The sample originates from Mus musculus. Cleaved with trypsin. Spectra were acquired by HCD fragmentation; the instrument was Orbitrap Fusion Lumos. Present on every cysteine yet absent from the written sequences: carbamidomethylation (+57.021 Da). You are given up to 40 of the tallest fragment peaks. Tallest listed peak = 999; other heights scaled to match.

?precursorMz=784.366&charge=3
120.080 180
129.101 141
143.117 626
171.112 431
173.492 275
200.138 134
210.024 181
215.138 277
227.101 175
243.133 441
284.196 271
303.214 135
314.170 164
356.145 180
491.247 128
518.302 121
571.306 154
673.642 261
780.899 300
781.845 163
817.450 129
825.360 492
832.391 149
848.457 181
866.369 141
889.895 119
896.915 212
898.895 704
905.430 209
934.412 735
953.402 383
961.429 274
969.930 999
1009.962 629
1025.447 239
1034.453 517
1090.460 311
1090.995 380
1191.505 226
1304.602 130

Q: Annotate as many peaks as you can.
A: y4 (491.247); y7 (866.369); y8 (953.402); y9 (1090.460); y10 (1191.505); y11 (1304.602); y13^2+ (781.845); y14^2+ (825.360); y15^2+ (898.895); y16^2+ (934.412); y17^2+ (969.930); y18^2+ (1034.453); y19^2+ (1090.995); b2 (171.112); b3 (284.196); y1-18 (129.101); y15-18^2+ (889.895); y18-18^2+ (1025.447); a2 (143.117); int. LT (215.138); int. LE (243.133); int. LEA (314.170); immonium F (120.080)

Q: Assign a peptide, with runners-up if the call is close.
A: GILEAAFSEELTHSTNCTQDK
Probability: 99%

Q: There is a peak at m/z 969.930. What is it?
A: m/z 969.930 is identified as y17^2+, representing the last 17 residues (AAFSEELTHSTNCTQDK), charge 2+.

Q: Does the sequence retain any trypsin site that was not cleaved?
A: No.

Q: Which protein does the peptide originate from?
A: C3a anaphylatoxin chemotactic receptor (C3ar1, O09047), residues 445 to 465.